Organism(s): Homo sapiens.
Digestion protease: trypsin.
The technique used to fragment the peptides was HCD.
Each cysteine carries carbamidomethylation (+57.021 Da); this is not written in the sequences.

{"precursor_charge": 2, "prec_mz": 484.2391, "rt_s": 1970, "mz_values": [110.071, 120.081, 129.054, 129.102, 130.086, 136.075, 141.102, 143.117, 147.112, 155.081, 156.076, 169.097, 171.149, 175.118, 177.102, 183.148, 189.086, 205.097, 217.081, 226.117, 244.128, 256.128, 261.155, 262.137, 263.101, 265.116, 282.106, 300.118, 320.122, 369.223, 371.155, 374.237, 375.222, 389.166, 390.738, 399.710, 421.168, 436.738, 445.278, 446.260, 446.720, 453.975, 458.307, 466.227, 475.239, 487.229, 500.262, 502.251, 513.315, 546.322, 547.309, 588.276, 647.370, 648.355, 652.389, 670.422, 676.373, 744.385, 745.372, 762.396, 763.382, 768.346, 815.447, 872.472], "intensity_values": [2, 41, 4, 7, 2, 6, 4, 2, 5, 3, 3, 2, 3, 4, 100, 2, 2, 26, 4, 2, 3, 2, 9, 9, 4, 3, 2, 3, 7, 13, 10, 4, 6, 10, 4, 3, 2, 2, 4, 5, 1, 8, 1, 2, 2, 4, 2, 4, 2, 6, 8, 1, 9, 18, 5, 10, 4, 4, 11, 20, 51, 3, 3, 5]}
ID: GFDTTAIN[Deamidated]K
Certainty: confident
Modifications: deamidation on N8 | Elemental formula: C42H66N10O16 | Monoisotopic mass: 966.4658 Da | Mass error: -2.3 ppm | Bonds covered: 7 of 8 | Source protein: Rho guanine nucleotide exchange factor 7 (ARHGEF7, Q14155) | Neutral mass: 966.464 Da | Order not shown by the fragments: G1-F2
Peaks accounted for:
mz,ion
147.112,y1 +K
262.137,y2 +N[Deamidated]
375.222,y3 +I
446.260,y4 +A
547.309,y5 +T
648.355,y6 +T
763.382,y7 +D
205.097,b2 +GF
320.122,b3 +D
421.168,b4 +T
129.102,y1-H2O
130.086,y1-NH3
244.128,y2-H2O
745.372,y7-H2O
446.720,y8-H2O++
177.102,a2
475.239,precursor-H2O++
189.086,int(DT-CO)
217.081,int(DT)
263.101,int(FD)
389.166,int(DTTA)
120.081,F immonium